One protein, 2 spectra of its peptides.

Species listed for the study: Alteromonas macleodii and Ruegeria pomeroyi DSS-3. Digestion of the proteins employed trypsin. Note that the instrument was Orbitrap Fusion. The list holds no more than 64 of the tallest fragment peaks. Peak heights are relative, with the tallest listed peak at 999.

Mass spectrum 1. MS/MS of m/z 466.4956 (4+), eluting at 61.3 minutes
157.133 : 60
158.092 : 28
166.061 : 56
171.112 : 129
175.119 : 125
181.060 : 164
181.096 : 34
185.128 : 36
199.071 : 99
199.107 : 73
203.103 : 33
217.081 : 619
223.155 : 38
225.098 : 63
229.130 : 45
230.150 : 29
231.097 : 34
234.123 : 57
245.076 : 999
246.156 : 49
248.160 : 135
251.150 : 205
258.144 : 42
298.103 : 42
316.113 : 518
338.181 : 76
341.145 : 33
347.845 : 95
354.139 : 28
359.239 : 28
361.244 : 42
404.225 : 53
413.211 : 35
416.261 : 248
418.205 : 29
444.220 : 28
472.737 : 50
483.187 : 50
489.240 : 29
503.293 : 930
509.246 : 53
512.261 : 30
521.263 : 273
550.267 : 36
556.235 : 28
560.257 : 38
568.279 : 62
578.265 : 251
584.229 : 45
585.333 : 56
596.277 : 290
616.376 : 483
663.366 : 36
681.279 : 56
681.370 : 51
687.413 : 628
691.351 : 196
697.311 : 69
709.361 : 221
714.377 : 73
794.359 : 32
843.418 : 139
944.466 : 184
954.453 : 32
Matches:
#1 IHSGGGSILPTEESHITK (prob. 0.99)
What each peak is: 248.160 is y2; 361.244 is y3; 585.333 is y5; 714.377 is y6; 843.418 is y7; 944.466 is y8; 472.737 is y8(2+); 521.263 is y9(2+); 347.845 is y9(3+); 251.150 is b2; 338.181 is b3; 509.246 is b6; 596.277 is b7; 709.361 is b8; 230.150 is y2-H2O; 413.211 is y7-H2O(2+); 512.261 is y9-H2O(2+); 578.265 is b7-H2O; 691.351 is b8-H2O; 223.155 is a2; 568.279 is a7; 681.370 is a8; 258.144 is GSI internal; 354.139 is ESH internal; 681.279 is PTEESH internal

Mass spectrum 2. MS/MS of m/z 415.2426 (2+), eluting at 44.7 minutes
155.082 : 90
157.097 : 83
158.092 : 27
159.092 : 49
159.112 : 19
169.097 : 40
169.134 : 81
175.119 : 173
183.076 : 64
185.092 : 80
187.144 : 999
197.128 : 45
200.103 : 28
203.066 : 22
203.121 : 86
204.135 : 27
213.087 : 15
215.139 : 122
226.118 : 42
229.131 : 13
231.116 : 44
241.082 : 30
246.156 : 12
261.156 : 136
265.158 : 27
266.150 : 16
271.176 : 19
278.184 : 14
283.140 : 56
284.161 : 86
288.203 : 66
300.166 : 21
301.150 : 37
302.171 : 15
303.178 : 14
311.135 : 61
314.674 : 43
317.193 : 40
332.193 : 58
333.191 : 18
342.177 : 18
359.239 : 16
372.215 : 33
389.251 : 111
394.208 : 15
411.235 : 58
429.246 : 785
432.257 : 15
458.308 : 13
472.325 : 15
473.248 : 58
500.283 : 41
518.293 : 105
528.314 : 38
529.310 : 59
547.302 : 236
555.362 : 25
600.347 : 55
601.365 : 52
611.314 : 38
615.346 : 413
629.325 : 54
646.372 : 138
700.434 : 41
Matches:
#1 TISVPAGGK (prob. 0.99)
What each peak is: 204.135 is y2; 261.156 is y3; 332.193 is y4; 429.246 is y5; 528.314 is y6; 615.346 is y7; 215.139 is b2; 302.171 is b3; 197.128 is b2-H2O; 284.161 is b3-H2O; 187.144 is a2; 169.097 is PA internal; 226.118 is PAG internal; 283.140 is PAGG internal

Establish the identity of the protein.
Na(+)-translocating NADH-quinone reductase subunit F (nqrF, Q5LLL7, Ruegeria pomeroyi).

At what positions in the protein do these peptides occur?
TISVPAGGK (44-52), IHSGGGSILPTEESHITK (81-98).

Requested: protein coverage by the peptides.
Coverage by residue: 27 of 406 (7%).